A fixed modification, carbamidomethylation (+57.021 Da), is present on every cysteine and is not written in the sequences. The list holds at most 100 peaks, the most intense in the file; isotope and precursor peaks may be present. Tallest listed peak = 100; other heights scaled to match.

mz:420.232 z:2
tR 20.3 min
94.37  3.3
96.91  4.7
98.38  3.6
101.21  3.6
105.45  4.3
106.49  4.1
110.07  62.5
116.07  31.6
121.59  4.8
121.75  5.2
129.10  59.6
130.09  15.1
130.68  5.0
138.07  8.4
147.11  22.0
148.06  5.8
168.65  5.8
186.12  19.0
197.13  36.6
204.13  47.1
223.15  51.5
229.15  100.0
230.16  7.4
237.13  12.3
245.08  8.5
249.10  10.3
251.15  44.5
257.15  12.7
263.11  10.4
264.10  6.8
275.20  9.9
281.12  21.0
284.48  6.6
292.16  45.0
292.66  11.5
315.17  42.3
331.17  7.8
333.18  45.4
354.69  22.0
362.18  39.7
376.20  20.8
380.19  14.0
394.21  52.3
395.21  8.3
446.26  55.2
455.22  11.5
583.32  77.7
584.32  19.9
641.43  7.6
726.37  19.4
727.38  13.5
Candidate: LE(+14.02)HIEGK (good)
Chemical formula: C37H62N10O12
Share of listed intensity explained: 82%
Cleavages seen: 6 of 6
Neutral mass: 838.449 Da
Fragment ions: 229.15 -> a2, 583.32 -> y5, 110.07 -> Imm-H, 129.10 -> y1-18, 446.26 -> y4, 394.21 -> b3, 223.15 -> HI-28 internal, 204.13 -> y2, 333.18 -> y3, 292.16 -> y5^2, 251.15 -> HI internal, 315.17 -> y3-18, 362.18 -> HIE-18 internal, 147.11 -> y1, 354.69 -> y6-18^2, 281.12 -> E(+14.02)H internal, 376.20 -> b3-18, 584.32 -> y5+i, 726.37 -> y6, 186.12 -> y2-18, 130.09 -> y1-17, 380.19 -> HIE internal, 727.38 -> y6+i, 257.15 -> b2, 292.66 -> y5^2+i, 263.11 -> E(+14.02)H-18 internal, 395.21 -> b3+i, 230.16 -> a2+i

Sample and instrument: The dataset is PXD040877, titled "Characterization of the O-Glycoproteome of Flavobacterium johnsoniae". Sample: Flavobacterium johnsoniae UW101. Experimental condition: strain: UW101; material: soluble fraction; extract: SDS-PAGE gel bands, trypsin digest. The digestion used trypsin. Acquired on Orbitrap Fusion Lumos.